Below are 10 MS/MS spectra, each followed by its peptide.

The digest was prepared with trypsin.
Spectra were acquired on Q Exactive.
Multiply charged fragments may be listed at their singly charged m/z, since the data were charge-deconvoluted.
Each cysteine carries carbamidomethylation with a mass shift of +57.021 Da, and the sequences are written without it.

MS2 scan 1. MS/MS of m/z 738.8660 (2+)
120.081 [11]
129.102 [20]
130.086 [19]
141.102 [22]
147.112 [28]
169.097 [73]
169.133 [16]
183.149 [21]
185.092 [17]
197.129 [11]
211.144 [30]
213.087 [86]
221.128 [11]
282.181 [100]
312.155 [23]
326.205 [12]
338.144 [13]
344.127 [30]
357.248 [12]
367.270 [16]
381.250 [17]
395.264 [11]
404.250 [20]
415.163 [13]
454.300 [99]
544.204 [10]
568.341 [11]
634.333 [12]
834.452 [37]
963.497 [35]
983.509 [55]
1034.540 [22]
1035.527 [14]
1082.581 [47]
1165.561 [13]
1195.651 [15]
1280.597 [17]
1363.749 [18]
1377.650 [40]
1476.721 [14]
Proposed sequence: VPDMAESITEGSLK 99%
Monoisotopic mass: 1475.7178 Da
Precursor mass error: -0.2 ppm
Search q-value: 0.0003
From protein: dihydrolipoyllysine-residue succinyltransferase (DASC09_058470, A0AAV5QUA5)
Explained peaks:
129.102,y1-H2O
130.086,y1-NH3
147.112,y1
169.133,a2
197.129,b2
312.155,b3
344.127,internal-PDM
404.250,y4
415.163,internal-PDMA
544.204,internal-PDMAE
634.333,y6
834.452,y8
963.497,y9
1034.540,y10
1165.561,y11
1280.597,y12
1377.650,y13
1476.721,precursor

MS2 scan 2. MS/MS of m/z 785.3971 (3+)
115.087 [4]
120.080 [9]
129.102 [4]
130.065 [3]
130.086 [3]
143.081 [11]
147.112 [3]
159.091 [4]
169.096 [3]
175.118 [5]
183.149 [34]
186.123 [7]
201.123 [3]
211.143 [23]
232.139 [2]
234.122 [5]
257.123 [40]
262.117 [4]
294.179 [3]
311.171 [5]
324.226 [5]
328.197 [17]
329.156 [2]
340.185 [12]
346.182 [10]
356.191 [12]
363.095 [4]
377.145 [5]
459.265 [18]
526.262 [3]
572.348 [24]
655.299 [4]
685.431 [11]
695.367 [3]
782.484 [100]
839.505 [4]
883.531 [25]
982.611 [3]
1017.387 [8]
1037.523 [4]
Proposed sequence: AANVPIEWESCDVTPLLINGR 99%
Monoisotopic mass: 2353.1736 Da
Precursor mass error: -1.8 ppm
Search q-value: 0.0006
From protein: Isocitrate dehydrogenase [NAD] subunit 2, mitochondrial (DASC09_009100, A0AAV5QGK1)
Explained peaks:
115.087,a2
143.081,b2
159.091,imm. W
175.118,y1
183.149,internal-PI-CO
201.123,internal-VT
211.143,internal-PI
232.139,y2
257.123,b3
311.171,internal-NVP
324.226,internal-PLL
328.197,a4
329.156,y3-NH3
340.185,internal-PIE
346.182,y3
356.191,b4
363.095,internal-SCD
459.265,y4
526.262,internal-PIEW
572.348,y5
685.431,y6
695.367,b7
782.484,y7
883.531,y8

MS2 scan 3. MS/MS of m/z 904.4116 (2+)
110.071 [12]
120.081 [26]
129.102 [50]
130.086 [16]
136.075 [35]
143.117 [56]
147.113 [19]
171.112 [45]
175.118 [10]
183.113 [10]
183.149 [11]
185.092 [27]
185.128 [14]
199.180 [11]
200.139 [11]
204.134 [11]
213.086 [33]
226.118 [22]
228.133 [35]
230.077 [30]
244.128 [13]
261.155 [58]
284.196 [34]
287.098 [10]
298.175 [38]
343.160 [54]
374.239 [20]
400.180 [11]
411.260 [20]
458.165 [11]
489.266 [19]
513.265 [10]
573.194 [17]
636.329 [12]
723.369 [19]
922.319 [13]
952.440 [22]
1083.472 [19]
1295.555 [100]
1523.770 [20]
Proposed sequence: GLINDPDMNDSFDINK 99%
Monoisotopic mass: 1806.8094 Da
Precursor mass error: -0.4 ppm
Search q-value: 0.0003
Explained peaks:
120.081,imm. F
129.102,y1-H2O
130.086,y1-NH3
143.117,a2
147.113,y1
171.112,b2
185.092,internal-DP-CO
200.139,internal-IN-CO
213.086,internal-DP
228.133,internal-IN
230.077,internal-ND
244.128,y2-NH3
261.155,y2
284.196,b3
343.160,internal-IND
374.239,y3
489.266,y4
513.265,b5
573.194,internal-PDMND
636.329,y5
723.369,y6
952.440,y8
1083.472,y9
1295.555,y11

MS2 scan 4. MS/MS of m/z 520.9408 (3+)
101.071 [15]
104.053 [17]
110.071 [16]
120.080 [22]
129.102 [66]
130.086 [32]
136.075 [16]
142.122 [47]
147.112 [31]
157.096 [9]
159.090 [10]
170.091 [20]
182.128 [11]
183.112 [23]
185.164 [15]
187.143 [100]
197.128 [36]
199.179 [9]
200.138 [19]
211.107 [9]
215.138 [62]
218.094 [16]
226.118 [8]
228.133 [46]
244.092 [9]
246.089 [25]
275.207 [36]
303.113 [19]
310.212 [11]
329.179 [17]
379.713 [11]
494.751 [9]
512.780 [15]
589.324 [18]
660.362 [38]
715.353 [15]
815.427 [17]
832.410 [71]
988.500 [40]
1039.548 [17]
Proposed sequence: ITLNMGVGDAAQDKK 99%
Monoisotopic mass: 1559.7977 Da
Precursor mass error: +1.8 ppm
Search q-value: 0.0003
Explained peaks:
101.071,imm. Q
104.053,imm. M
129.102,y1-H2O
130.086,y1-NH3
147.112,y1
157.096,internal-GV
187.143,a2
197.128,b2-H2O
200.138,internal-LN-CO
215.138,b2
218.094,internal-NM-CO
228.133,internal-LN
244.092,internal-QD
246.089,internal-NM
275.207,y2
303.113,internal-NMG
310.212,b3-H2O
329.179,internal-TLN
494.751,y10²⁺
589.324,y5
660.362,y6
715.353,y14-H2O²⁺
832.410,y8
988.500,y10

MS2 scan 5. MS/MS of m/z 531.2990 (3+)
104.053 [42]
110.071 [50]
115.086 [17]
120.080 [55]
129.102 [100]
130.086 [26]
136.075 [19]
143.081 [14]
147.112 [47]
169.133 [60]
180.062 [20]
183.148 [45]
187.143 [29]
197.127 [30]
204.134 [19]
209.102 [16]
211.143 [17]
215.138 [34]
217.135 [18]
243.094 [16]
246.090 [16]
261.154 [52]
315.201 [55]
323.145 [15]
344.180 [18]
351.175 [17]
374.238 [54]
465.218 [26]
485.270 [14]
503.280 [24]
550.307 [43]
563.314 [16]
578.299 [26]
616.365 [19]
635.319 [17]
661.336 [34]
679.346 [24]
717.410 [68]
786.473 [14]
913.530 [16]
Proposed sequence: AAAHNLTPVTLELGGK 99%
Monoisotopic mass: 1590.8730 Da
Precursor mass error: +1.4 ppm
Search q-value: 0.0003
Explained peaks:
110.071,imm. H
115.086,a2
129.102,y1-H2O
130.086,y1-NH3
143.081,b2
147.112,y1
169.133,internal-PV-CO
187.143,internal-LT-CO
197.127,internal-PV
204.134,y2
209.102,internal-AH
215.138,internal-LT
261.154,y3
323.145,internal-AHN
344.180,internal-TLE
351.175,b4
374.238,y4
465.218,b5
485.270,y5-H2O
503.280,y5
550.307,a6
578.299,b6
616.365,y6
661.336,b7-H2O
679.346,b7
717.410,y7
913.530,y9

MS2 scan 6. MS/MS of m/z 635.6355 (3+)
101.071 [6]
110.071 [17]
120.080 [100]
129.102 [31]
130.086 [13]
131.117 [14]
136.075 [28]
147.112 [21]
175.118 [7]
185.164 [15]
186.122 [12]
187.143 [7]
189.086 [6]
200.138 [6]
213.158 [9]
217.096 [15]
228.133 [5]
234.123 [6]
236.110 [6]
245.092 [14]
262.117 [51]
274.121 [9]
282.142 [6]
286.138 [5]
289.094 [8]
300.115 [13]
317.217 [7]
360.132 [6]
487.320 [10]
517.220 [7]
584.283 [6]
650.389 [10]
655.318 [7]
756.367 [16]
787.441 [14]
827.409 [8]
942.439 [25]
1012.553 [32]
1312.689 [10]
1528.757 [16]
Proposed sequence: ICQAVDYIDATANSHAR 90%
Monoisotopic mass: 1903.8847 Da
Precursor mass error: +0.0 ppm
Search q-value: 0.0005
From protein: ATP-dependent 6-phosphofructokinase (DASC09_037790, A0AAV5QP62)
Explained peaks:
101.071,imm. Q
110.071,imm. H
136.075,imm. Y
175.118,y1
274.121,b2
286.138,internal-AVD
360.132,internal-CQA
584.283,y5
655.318,y6
756.367,y7
827.409,y8
942.439,y9

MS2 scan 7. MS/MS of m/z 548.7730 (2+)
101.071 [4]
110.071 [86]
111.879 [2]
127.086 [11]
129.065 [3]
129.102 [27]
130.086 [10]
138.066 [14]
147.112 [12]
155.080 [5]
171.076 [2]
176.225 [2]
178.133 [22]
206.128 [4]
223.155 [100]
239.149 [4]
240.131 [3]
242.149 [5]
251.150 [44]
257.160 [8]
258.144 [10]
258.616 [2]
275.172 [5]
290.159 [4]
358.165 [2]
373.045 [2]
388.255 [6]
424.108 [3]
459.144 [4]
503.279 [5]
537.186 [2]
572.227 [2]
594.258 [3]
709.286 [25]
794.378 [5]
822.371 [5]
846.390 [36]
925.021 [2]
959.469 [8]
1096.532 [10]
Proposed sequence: HIGGNDDLQK 99%
Monoisotopic mass: 1095.5309 Da
Precursor mass error: +0.5 ppm
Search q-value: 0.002
Explained peaks:
101.071,imm. Q
110.071,imm. H
129.102,y1-H2O
130.086,y1-NH3
147.112,y1
223.155,a2
242.149,internal-LQ
251.150,b2
257.160,y2-H2O
258.144,y2-NH3
275.172,y2
290.159,b3-H2O
358.165,y6-NH3²⁺
388.255,y3
503.279,y4
594.258,b6
709.286,b7
794.378,a8
822.371,b8
846.390,y8
959.469,y9
1096.532,precursor

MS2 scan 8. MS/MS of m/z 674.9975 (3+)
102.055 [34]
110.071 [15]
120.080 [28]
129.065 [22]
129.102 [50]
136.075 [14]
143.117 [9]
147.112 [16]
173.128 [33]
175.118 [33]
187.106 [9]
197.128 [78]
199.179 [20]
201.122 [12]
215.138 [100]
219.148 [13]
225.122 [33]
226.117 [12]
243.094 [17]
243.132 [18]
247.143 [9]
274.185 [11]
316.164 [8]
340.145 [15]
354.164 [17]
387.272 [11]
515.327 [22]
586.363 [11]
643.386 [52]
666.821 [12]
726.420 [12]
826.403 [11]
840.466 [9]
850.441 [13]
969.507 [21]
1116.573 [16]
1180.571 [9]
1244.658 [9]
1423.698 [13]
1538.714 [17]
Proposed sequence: EIELDDKFENM[Oxidation]GAQLVR 99%
Monoisotopic mass: 2021.9728 Da
Precursor mass error: -1.1 ppm
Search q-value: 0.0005
Explained peaks:
102.055,a1
120.080,imm. F
129.065,internal-GA
175.118,y1
215.138,a2
225.122,b2-H2O
243.132,b2
274.185,y2
354.164,b3-H2O
387.272,y3
515.327,y4
586.363,y5
643.386,y6
726.420,y7-CH4SO
826.403,y14²⁺
840.466,y8-CH4SO
969.507,y9-CH4SO
1116.573,y10-CH4SO
1180.571,y10
1423.698,y12
1538.714,y13

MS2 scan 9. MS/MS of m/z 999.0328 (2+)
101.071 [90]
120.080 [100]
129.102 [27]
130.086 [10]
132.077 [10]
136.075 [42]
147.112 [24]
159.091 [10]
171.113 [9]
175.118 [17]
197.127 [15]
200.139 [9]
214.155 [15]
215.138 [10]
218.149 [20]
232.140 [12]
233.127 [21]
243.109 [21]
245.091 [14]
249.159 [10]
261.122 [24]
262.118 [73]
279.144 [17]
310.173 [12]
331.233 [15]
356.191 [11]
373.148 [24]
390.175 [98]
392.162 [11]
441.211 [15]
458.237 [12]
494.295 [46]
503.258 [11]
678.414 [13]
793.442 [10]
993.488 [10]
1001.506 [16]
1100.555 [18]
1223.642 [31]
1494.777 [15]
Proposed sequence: FNQIGTLSETLDAIYLAK 99%
Monoisotopic mass: 1996.0517 Da
Precursor mass error: -0.3 ppm
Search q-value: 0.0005
Explained peaks:
101.071,imm. Q
120.080,imm. F
129.102,y1-H2O
130.086,y1-NH3
136.075,imm. Y
147.112,y1
171.113,internal-IG
197.127,internal-TL-H2O
200.139,y2-H2O
215.138,internal-TL
218.149,y2
243.109,internal-NQ
245.091,b2-NH3
262.118,b2
331.233,y3
356.191,internal-NQI
373.148,b3-NH3
390.175,b3
494.295,y4
503.258,b4
678.414,y6
793.442,y7
1223.642,y11

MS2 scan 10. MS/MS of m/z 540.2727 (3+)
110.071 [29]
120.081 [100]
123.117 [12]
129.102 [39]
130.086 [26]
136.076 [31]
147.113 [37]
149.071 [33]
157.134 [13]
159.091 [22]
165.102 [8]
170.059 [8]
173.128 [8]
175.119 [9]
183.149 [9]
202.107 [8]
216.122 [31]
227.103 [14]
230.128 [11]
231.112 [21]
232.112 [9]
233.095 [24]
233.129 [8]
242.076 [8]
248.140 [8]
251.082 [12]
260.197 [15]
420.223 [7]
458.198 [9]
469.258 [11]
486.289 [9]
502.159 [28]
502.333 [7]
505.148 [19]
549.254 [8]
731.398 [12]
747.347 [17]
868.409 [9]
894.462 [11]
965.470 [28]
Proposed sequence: QFFCVHGGLSPELK 90%
Monoisotopic mass: 1617.7973 Da
Precursor mass error: -0.7 ppm
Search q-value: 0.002
From protein: Serine/threonine-protein phosphatase (DASC09_019270, A0AAV5QIH4)
Explained peaks:
110.071,imm. H
120.081,imm. F
129.102,y1-H2O
130.086,y1-NH3
147.113,y1
248.140,a2
260.197,y2
458.198,b8-H2O²⁺
469.258,y9²⁺
486.289,y4